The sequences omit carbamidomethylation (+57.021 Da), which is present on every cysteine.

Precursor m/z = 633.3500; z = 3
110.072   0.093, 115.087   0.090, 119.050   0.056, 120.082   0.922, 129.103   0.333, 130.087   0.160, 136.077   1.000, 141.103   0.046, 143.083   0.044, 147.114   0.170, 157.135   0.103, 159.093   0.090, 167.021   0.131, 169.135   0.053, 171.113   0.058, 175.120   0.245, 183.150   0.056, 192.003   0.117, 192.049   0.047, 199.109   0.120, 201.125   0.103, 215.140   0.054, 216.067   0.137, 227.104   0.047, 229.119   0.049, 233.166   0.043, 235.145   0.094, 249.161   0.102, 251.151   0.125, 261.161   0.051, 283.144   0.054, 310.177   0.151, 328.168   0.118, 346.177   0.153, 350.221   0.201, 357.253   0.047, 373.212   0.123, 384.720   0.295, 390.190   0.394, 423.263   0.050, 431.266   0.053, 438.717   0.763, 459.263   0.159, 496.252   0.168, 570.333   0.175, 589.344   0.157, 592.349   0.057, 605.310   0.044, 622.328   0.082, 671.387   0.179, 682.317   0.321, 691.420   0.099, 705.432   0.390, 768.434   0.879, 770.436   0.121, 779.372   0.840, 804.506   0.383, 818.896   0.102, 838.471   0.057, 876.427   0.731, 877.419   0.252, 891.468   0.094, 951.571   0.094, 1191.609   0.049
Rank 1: LHVLIEVFAPPGEAYSR, 0.90
Modified residues: none; Elemental formula: C89H136N22O24; Monoisotopic mass: 1897.0098 Da; Precursor mass error: +9.7 ppm; Matched intensity: 54%; Bonds covered: 10 of 16; From protein: KH domain-containing, RNA-binding, signal transduction-associated protein 2 (KHDRBS2, Q5VWX1); Protein positions: 131-147; Protein's organism: Homo sapiens
Peaks accounted for:
175.12 → y1
496.25 → y4
682.32 → y6
779.37 → y7
390.19 → y7(2+)
876.43 → y8
438.72 → y8(2+)
251.15 → b2
350.22 → b3
705.43 → b6
804.51 → b7
951.57 → b8
201.13 → internal EV-28
229.12 → internal EV
110.07 → imm(H)
120.08 → imm(F)
136.08 → imm(Y)

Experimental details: Species: Homo sapiens. The experiment used HCD for fragmentation.